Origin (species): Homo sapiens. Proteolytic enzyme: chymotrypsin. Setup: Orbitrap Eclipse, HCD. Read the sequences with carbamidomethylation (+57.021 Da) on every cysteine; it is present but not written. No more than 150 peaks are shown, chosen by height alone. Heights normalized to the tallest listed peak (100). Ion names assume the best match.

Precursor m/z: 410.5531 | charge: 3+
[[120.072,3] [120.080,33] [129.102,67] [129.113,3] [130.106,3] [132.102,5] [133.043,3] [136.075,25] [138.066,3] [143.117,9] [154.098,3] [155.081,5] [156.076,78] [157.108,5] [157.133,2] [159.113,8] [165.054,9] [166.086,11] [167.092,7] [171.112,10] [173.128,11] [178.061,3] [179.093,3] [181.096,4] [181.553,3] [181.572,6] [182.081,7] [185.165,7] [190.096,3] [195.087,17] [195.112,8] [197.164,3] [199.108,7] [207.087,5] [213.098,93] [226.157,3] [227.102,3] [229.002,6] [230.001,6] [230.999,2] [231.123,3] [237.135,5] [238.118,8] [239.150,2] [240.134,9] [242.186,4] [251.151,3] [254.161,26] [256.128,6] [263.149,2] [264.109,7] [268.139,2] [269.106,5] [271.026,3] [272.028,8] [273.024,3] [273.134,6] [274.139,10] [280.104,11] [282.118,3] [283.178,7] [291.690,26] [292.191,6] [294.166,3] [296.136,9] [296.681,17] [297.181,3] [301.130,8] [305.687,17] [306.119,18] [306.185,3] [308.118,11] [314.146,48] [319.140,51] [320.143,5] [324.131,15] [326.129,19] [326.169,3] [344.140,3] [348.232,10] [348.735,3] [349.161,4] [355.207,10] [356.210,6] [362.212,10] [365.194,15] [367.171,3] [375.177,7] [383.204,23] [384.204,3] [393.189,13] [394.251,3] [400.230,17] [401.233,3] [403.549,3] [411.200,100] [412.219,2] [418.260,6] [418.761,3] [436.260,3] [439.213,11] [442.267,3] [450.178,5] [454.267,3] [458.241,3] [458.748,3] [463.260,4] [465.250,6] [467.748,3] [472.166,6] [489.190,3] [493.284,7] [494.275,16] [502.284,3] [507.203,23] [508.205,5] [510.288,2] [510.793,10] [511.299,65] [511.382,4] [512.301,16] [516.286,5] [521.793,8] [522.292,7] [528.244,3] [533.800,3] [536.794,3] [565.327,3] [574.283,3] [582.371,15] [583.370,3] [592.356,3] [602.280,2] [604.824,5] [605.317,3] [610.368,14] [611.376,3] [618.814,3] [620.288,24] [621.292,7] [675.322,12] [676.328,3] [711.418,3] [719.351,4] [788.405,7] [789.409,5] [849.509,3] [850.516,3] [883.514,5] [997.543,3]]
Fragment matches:
129.11 → a1
136.08 → Y immonium
182.08 → y1
237.14 → b2-NH3
254.16 → b2
296.68 → b5-H2O++
297.18 → b5-H2O++ iso1
301.13 → y2-H2O
305.69 → b5++
319.14 → y2
320.14 → y2 iso1
326.13 → internal GMH
326.17 → y8+++
355.21 → a3
365.19 → b3-H2O
383.20 → b3
384.20 → b3 iso1
439.21 → internal IGMH
450.18 → y3
454.27 → internal PEKV
489.19 → y4-H2O
493.28 → b4-H2O
494.28 → b4-NH3
507.20 → y4
508.21 → y4 iso1
511.30 → b4
512.30 → b4 iso1
582.37 → a5
583.37 → a5 iso1
592.36 → b5-H2O
610.37 → b5
611.38 → b5 iso1
620.29 → y5
621.29 → y5 iso1
719.35 → y6
Ranked matches:
#1 RPEKVIGMHY (99%)
PTMs: none | Chemical formula: C55H88N16O14S | Calculated monoisotopic mass: 1228.6387 Da | Backbone bonds with an ion: 8 of 9 | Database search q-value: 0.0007 | Precursor neutral mass: 1228.637 Da | Peptide ends: one end was not made by the enzyme | Stretches of unproven order: R1-P2